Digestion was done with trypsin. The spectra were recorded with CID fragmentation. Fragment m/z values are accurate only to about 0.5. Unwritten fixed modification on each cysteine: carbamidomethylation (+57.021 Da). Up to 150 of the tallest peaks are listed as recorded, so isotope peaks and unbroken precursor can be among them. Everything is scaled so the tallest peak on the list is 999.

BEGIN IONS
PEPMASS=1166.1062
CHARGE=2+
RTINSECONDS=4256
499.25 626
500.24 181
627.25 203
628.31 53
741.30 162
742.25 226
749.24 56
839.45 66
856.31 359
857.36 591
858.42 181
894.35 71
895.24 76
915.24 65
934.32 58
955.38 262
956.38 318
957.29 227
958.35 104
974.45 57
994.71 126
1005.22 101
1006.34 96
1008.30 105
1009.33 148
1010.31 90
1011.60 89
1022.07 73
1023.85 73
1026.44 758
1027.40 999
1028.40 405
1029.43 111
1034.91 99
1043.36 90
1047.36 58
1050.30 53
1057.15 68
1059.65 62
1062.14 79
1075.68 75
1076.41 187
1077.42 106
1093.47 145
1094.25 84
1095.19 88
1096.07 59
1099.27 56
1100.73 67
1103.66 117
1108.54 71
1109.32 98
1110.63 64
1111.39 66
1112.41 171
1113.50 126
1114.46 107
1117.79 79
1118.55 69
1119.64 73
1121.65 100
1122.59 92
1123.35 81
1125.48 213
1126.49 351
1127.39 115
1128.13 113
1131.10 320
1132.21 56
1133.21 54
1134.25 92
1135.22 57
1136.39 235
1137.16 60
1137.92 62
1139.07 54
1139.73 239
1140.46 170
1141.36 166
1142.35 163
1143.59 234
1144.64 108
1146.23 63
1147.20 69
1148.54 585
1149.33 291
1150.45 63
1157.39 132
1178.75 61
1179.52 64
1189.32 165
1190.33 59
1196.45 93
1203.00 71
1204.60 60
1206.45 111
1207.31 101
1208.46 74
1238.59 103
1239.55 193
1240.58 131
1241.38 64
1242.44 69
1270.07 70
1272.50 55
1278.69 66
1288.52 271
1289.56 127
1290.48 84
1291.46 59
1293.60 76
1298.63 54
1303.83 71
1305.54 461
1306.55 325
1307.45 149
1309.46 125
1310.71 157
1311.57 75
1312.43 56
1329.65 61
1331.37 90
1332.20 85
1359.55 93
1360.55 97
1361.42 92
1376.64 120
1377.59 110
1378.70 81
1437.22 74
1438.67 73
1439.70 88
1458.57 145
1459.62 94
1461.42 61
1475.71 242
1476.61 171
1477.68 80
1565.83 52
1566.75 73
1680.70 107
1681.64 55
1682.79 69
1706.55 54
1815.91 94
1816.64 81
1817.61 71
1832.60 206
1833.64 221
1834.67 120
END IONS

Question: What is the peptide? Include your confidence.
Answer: FDYILNQQALVAVDNGAPINR [confident]

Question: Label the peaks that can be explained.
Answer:
| m/z | ion |
|---|---|
| 499.25 | y4 |
| 627.25 | y6 |
| 741.30 | y7 |
| 856.31 | y8 |
| 955.38 | y9 |
| 1026.44 | y10 |
| 1125.48 | y11 |
| 1238.59 | y12 |
| 1565.83 | y15 |
| 1034.91 | y19++ |
| 894.35 | b7 |
| 1093.47 | b9 |
| 1206.45 | b10 |
| 1305.54 | b11 |
| 1376.64 | b12 |
| 1475.71 | b13 |
| 1108.54 | y11-NH3 |
| 749.24 | b6-NH3 |
| 1076.41 | b9-NH3 |
| 1288.52 | b11-NH3 |
| 1359.55 | b12-NH3 |
| 1458.57 | b13-NH3 |
| 500.24 | y4 isotope |
| 628.31 | y6 isotope |
| 1077.42 | b9-NH3 isotope |
| 1207.31 | b10 isotope |
| 1289.56 | b11-NH3 isotope |
| 1306.55 | b11 isotope |
| 1360.55 | b12-NH3 isotope |
| 1377.59 | b12 isotope |
| 1459.62 | b13-NH3 isotope |
| 1476.61 | b13 isotope |

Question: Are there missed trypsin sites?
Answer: None were missed.

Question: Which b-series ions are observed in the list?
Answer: b7, b9, b10, b11, b12 and b13.

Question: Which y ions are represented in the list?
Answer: y4, y6, y7, y8, y9, y10, y11, y12, y15 and y19.